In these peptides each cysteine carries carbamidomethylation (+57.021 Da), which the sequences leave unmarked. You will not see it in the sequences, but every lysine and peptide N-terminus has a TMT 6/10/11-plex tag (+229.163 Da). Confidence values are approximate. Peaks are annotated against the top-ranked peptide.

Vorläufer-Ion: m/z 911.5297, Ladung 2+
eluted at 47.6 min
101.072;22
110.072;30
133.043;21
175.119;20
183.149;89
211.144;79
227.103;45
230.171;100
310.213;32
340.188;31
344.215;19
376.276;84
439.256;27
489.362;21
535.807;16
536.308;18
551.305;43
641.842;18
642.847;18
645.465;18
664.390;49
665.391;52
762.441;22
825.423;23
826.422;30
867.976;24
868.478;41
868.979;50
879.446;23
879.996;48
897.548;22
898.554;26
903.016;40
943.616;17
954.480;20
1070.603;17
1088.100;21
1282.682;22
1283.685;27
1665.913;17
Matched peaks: y1 = 376.28, y2 = 489.36, y6 = 943.62, b1 = 344.22, b6 = 879.45, precursor-NH3++ = 903.02, tag ion = 230.17
Rank 1: NFSSVDNLNLLK (90%)
PTMs: only the fixed ones; Molecular formula: C76[13C]8H138N18[15N]2O24; Calculated mass: 1821.0402 Da; Precursor error: +2.6 ppm; Matched intensity: 23%; Backbone bonds with an ion: 4 of 11; From protein: Secretogranin-3 (Scg3, P47868); Residues the ladder does not order: F2-D6, N7-L10

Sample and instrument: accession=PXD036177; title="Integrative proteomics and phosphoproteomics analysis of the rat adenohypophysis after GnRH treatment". The sample comes from Rattus norvegicus. Conditions of this sample: material: adenohypophysis; multiplexed conditions: negative control and GnRH (gonadorelin) treated. enzyme=trypsin. Instrument: Q Exactive HF; fragmentation: HCD.